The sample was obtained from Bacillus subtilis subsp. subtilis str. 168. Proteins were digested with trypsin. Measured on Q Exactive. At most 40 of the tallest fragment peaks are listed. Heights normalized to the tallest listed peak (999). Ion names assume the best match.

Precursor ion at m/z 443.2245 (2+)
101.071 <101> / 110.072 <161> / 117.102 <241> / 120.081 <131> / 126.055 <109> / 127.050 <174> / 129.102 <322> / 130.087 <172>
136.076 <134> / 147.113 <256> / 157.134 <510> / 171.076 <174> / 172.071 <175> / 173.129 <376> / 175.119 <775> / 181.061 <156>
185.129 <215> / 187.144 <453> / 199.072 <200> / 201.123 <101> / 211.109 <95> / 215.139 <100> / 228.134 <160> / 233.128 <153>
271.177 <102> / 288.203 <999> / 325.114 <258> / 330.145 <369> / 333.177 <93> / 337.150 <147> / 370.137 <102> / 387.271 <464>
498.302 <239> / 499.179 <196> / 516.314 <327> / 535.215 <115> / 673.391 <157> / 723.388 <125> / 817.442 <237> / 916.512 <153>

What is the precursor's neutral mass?
Evaluating 2 × (m/z − 1.00728) gives 884.434 Da.

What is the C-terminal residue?
R = arginine.

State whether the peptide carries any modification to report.
Yes. What should be reported: cyclisation to pyroglutamate on the N-terminus.

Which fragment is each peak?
{"175.119": "y1 +R", "288.203": "y2 +L", "387.271": "y3 +V", "516.314": "y4 +E", "199.072": "b2 +(-17.03)-QS", "370.137": "b4 +GN", "499.179": "b5 +E", "271.177": "y2-NH3", "498.302": "y4-H2O", "181.061": "b2-H2O", "171.076": "a2", "101.071": "imm. Q"}

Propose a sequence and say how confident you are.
{"(-17.03)-QSGNEVLR": 0.99}